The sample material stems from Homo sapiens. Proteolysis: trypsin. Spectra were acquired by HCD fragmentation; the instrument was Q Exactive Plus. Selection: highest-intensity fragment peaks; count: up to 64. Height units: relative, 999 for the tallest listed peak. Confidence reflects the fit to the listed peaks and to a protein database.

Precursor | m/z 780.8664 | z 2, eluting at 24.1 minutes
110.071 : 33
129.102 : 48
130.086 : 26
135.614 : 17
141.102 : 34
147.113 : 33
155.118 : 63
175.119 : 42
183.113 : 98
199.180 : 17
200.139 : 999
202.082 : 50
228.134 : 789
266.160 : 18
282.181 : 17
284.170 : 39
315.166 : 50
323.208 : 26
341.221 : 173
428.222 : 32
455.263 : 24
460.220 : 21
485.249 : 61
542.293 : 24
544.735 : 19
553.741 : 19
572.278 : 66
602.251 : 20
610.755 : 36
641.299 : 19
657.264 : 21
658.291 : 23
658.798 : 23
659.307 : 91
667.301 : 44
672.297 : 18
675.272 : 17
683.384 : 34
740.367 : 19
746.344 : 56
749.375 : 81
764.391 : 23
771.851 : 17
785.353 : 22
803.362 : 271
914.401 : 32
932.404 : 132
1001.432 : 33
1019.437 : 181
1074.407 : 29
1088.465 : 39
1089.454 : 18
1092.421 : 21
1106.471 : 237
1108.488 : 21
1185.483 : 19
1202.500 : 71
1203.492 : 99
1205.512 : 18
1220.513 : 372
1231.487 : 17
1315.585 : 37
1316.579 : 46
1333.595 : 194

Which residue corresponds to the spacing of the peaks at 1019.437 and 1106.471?
A residue mass of 87.032, that of serine (S), matches the observed gap of 87.034.

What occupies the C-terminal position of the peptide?
Lysine [K].

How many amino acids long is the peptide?
Residues: 16.

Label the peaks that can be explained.
110.07 (imm H), 129.10 (y1-H2O), 130.09 (y1-NH3), 147.11 (y1), 200.14 (a2), 202.08 (NS internal), 228.13 (b2), 266.16 (y2-H2O), 284.17 (y2), 315.17 (INS internal), 323.21 (b3-H2O), 341.22 (b3), 428.22 (y4), 455.26 (b4), 485.25 (y5), 542.29 (b5), 544.74 (y12-H2O^2), 553.74 (y12^2), 572.28 (y6), 602.25 (y13-NH3^2), 610.76 (y13^2), 641.30 (y7-H2O), 658.29 (y14-H2O^2), 658.80 (y14-H2O^2 13C), 659.31 (y7), 667.30 (y14^2), 746.34 (y8), 785.35 (y9-H2O), 803.36 (y9), 914.40 (y10-H2O), 932.40 (y10), 1001.43 (y11-H2O), 1019.44 (y11), 1088.47 (y12-H2O), 1106.47 (y12), 1202.50 (y13-H2O), 1220.51 (y13), 1315.59 (y14-H2O), 1316.58 (y14-NH3), 1333.60 (y14)

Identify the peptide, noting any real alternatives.
NIINSSEGSSSGSGHK
P(correct): 99%

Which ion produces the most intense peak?
That's a2 at m/z 200.139, in other words the first 2 residues (NI), charge 1+, minus CO.

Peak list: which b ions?
b2, b3, b4 and b5.

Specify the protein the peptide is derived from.
Protein FAM110B (FAM110B, Q8TC76), residues 123 to 138.